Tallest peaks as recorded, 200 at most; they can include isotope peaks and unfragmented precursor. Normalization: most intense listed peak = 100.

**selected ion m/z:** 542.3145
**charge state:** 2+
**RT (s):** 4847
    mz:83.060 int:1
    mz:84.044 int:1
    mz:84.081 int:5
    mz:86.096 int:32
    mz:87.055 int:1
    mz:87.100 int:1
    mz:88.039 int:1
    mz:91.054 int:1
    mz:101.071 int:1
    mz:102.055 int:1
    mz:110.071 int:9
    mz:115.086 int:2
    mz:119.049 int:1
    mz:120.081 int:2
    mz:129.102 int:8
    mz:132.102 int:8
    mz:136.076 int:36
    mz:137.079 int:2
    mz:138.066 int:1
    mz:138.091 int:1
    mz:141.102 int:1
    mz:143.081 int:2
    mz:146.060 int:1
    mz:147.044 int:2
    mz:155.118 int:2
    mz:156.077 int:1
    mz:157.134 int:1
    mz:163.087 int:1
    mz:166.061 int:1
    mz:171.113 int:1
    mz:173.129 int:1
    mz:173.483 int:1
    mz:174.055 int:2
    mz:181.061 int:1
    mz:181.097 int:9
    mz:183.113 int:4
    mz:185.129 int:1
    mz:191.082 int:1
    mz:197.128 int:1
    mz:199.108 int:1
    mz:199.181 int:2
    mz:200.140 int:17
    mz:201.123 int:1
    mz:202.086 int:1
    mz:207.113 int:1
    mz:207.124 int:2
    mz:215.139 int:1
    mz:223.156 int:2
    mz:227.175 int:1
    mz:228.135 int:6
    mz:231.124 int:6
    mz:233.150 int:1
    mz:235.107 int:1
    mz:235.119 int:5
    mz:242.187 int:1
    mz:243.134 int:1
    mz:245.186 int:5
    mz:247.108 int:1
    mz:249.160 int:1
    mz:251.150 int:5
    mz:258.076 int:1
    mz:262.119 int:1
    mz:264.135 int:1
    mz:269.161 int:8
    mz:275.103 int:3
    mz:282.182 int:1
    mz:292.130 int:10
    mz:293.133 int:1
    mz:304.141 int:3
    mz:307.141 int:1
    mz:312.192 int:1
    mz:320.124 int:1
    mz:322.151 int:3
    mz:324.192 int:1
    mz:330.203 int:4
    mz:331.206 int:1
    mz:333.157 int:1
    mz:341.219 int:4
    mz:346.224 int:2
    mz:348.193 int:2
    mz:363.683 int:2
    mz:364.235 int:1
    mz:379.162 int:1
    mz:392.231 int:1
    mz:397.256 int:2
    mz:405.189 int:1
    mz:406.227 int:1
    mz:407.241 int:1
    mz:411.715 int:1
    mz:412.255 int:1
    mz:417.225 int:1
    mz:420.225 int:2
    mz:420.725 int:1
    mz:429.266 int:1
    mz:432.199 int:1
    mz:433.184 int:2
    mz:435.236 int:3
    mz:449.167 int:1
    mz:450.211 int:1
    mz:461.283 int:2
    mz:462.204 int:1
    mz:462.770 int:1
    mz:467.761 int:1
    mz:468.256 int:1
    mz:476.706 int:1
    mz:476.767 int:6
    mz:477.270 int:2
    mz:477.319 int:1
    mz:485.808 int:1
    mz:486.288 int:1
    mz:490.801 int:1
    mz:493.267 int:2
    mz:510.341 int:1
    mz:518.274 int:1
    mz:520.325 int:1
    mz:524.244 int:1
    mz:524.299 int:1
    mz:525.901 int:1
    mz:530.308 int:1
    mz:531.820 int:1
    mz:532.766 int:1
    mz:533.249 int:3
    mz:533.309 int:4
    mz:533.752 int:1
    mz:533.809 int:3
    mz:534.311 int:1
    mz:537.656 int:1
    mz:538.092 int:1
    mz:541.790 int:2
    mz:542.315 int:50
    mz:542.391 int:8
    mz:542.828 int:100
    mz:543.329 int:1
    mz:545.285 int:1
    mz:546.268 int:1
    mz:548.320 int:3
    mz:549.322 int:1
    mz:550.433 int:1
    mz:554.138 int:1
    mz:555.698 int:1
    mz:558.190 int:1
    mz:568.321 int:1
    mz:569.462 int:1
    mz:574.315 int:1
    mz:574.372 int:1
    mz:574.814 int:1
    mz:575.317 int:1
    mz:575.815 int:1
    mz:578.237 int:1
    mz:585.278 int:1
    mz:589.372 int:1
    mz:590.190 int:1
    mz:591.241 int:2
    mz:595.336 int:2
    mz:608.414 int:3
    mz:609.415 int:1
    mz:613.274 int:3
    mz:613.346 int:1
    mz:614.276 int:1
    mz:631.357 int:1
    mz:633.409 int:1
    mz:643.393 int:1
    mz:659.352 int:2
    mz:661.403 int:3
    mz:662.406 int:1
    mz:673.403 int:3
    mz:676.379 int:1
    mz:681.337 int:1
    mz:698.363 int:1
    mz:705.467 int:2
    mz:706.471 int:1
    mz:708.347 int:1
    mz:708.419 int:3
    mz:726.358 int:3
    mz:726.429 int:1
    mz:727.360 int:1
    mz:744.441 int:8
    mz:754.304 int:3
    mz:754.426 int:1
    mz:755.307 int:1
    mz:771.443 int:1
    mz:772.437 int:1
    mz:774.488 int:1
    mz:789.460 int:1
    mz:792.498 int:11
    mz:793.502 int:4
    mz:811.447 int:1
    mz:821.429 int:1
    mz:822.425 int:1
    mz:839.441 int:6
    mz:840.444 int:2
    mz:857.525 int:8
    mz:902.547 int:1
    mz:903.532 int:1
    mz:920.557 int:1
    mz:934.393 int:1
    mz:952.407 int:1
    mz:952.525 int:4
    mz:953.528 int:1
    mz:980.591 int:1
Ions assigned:
  132.102 y1 +L
  245.186 y2 +L
  608.414 y5 +HLL
  705.467 y6 +P
  792.498 y7 +S
  920.557 y8 +Q
  292.130 b2 +YQ
  379.162 b3 +S
  613.274 b5 +PH
  307.141 b5(2+)
  726.358 b6 +L
  363.683 b6(2+)
  839.441 b7 +L
  420.225 b7(2+)
  952.525 b8 +L
  476.767 b8(2+)
  227.175 y2-H2O
  774.488 y7-H2O
  902.547 y8-H2O
  903.532 y8-NH3
  275.103 b2-NH3
  708.347 b6-H2O
  821.429 b7-H2O
  411.715 b7-NH3(2+)
  467.761 b8-H2O(2+)
  468.256 b8-NH3(2+)
  264.135 a2
  585.278 a5
  698.363 a6
  811.447 a7
  533.309 p-H2O(2+)
  542.315 p(2+)
  207.124 internal PH-CO
  223.156 internal HL-CO
  235.119 internal PH
  251.150 internal HL
  304.141 internal SPH-H2O
  322.151 internal SPH
  364.235 internal HLL
  435.236 internal SPHL
  450.211 internal QSPH
  477.319 internal HLLL
  574.372 internal PHLLL
  84.044 imm Q-NH3
  86.096 imm L/I
  101.071 imm Q
  110.071 imm H
  136.076 imm Y
  87.100 imm L/I+i
  137.079 imm Y+i
  293.133 b2+i
  420.725 b7(2+)+i
  477.270 b8(2+)+i
  533.809 p-H2O(2+)+i
  534.311 p-H2O(2+)+2i
  609.415 y5+i
  614.276 b5+i
  706.471 y6+i
  727.360 b6+i
  793.502 y7+i
  840.444 b7+i
  953.528 b8+i
Proposed sequence: YQSPHLLLL
Certainty: very strong
Molecular formula: C52H82N12O13 | Monoisotopic mass: 1082.6124 Da | Explained intensity: 45% | Bonds covered: 8 of 8 | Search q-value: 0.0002 | Order taken from the database: none
Another precursor seems to contribute: NLLAYLKHL/2 at m/z 542.83, with b2 228.135, y2 269.161, b3 341.219, y3 397.256, b4 412.255, y4 510.341, b5 575.317, y5 673.403, y6 744.441, y7 857.525

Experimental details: Taxon: Homo sapiens. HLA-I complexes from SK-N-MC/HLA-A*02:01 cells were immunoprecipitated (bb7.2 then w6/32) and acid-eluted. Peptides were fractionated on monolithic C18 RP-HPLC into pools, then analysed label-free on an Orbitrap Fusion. Data were acquired on peptides that had not been treated with a protease. MS/MS on Orbitrap Fusion, fragmentation by HCD.